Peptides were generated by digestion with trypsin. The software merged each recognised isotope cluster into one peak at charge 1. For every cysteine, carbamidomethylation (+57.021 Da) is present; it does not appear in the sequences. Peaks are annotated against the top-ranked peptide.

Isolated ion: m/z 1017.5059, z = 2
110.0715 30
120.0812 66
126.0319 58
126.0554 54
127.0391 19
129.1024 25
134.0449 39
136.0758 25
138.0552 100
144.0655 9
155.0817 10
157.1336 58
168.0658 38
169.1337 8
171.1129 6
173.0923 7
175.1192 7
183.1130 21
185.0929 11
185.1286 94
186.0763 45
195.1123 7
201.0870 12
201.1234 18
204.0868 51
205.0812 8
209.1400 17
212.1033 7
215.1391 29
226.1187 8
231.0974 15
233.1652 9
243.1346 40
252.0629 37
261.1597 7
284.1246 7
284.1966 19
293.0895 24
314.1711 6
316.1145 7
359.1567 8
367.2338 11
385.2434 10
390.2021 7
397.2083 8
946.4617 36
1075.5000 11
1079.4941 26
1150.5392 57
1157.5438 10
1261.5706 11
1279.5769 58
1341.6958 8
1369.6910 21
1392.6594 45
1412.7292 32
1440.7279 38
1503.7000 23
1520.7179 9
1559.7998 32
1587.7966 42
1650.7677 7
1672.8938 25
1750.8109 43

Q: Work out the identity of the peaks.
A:
134.0449 → y1 +D
205.0812 → y2 +A
1079.4941 → y9
1150.5392 → y10 +A
1279.5769 → y11 +E
1392.6594 → y12 +L
1520.7179 → y13 +Q
1750.8109 → y15 +TE
185.1286 → b2 +AI
284.1966 → b3 +V
385.2434 → b4 +T
1369.6910 → b12
1440.7279 → b13 +A
1587.7966 → b14 +F
316.1145 → y3-H2O
1261.5706 → y11-H2O
1503.7000 → y13-NH3
367.2338 → b4-H2O
157.1336 → a2
1341.6958 → a12
1412.7292 → a13
1559.7998 → a14
173.0923 → int(EA-CO)
183.1130 → int(VT-H2O)
201.0870 → int(EA)
201.1234 → int(VT)
215.1391 → int(LE-CO)
231.0974 → int(TE)
233.1652 → int(FL-CO)
243.1346 → int(LE)
261.1597 → int(FL)
314.1711 → int(LEA)
359.1567 → int(TEQ)
390.2021 → int(FLE)
120.0812 → F immonium

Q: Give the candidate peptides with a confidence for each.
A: {"AIVTEQLEAEREAFLEAD": "near certain, 99%"}